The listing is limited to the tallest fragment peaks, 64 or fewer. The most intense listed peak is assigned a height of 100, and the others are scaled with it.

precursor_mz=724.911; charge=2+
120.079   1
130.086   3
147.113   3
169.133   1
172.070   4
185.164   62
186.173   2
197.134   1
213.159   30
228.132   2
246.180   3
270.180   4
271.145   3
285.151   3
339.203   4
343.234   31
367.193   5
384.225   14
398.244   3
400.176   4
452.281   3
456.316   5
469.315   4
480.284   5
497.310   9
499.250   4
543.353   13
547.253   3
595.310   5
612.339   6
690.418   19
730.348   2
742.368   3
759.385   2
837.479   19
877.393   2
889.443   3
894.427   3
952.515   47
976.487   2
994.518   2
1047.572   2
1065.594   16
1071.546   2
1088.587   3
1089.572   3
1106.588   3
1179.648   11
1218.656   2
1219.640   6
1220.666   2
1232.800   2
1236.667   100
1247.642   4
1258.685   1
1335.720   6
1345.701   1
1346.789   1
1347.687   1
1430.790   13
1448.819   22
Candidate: LVGNLDFFSLPVK
Estimated confidence: very strong
Chemical formula: C70H109N15O18
Bonds covered: 12 of 12
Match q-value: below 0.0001
Identified fragments: 120.08 -> immonium F, 130.09 -> y1-NH3, 147.11 -> y1, 172.07 -> int(GN), 185.16 -> a2, 213.16 -> b2, 246.18 -> y2, 270.18 -> b3, 343.23 -> y3, 367.19 -> b4-NH3, 384.23 -> b4, 456.32 -> y4, 469.32 -> a5, 480.28 -> b5-NH3, 497.31 -> b5, 543.35 -> y5, 595.31 -> b6-NH3, 612.34 -> b6, 690.42 -> y6, 742.37 -> b7-NH3, 837.48 -> y7, 889.44 -> b8-NH3, 952.52 -> y8, 976.49 -> b9-NH3, 1047.57 -> y9-H2O, 1065.59 -> y9, 1088.59 -> b10-H2O, 1089.57 -> b10-NH3, 1106.59 -> b10, 1179.65 -> y10, 1218.66 -> y11-H2O, 1219.64 -> y11-NH3, 1236.67 -> y11, 1335.72 -> y12, 1448.82 -> p

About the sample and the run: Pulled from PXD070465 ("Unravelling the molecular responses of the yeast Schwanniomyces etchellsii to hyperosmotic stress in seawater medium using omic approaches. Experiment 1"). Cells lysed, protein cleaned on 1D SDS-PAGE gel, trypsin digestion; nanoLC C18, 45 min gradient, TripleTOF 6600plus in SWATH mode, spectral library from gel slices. Sample details: organism: Schwanniomyces etchellsii; strain: CECT 11406; material: yeast cells. The protease used was trypsin. Which instrument? TripleTOF 6600+.